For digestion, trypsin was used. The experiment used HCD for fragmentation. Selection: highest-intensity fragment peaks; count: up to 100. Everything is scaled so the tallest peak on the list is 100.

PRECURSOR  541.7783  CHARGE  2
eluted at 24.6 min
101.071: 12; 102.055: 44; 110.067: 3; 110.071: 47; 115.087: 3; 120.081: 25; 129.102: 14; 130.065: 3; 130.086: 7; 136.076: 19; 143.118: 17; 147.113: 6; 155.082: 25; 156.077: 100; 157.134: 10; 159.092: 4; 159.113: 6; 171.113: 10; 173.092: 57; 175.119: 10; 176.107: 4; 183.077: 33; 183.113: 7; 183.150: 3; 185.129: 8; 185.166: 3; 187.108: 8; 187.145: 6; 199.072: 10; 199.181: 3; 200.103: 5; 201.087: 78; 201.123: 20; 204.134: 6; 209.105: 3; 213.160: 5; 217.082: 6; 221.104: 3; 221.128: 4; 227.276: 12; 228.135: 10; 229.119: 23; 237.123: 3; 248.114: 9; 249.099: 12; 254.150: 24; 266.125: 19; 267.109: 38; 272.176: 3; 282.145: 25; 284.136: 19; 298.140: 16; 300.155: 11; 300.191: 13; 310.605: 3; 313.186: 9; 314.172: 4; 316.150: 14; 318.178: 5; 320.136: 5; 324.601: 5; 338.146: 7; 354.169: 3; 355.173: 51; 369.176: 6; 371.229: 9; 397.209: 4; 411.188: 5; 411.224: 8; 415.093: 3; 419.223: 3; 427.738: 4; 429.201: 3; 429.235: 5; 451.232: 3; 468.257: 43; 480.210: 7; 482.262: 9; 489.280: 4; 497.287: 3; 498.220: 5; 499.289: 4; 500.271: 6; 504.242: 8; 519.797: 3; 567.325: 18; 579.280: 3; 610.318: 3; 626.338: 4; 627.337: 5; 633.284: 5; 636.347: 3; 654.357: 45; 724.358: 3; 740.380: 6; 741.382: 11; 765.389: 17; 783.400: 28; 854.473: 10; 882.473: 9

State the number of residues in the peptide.
Peptide length = 10 residues.

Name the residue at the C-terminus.
Histidine (H).

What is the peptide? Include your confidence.
EAVESVLAQH (confident)

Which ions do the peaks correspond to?
immonium Q = 101.071, a1 = 102.055, immonium H = 110.071, int(AV-CO) = 143.118, y1 = 156.077, int(LA-CO) = 157.134, int(SV-CO) = 159.113, int(AV) = 171.113, a2 = 173.092, b2-H2O = 183.077, int(LA) = 185.129, int(VL-CO) = 185.166, int(SV) = 187.108, int(ES-H2O) = 199.072, int(AQ) = 200.103, b2 = 201.087, int(VE-CO) = 201.123, int(VL) = 213.160, int(ES) = 217.082, int(VE) = 229.119, y2-H2O = 266.125, y2-NH3 = 267.109, b3-H2O = 282.145, y2 = 284.136, int(VES-H2O) = 298.140, b3 = 300.155, int(SVL) = 300.191, int(LAQ) = 313.186, int(VES) = 316.150, y3-NH3 = 338.146, y3 = 355.173, int(SVLA) = 371.229, b4-H2O = 411.188, b4 = 429.201, int(ESVL) = 429.235, y4-NH3 = 451.232, y4 = 468.257, b5-H2O = 498.220, y5 = 567.325, y6-H2O = 636.347, y6 = 654.357, y7-H2O = 765.389, y7 = 783.400, y8 = 882.473

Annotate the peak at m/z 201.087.
The peak at m/z 201.087 comes from b2, that is, the first 2 residues (EA), charge 1+.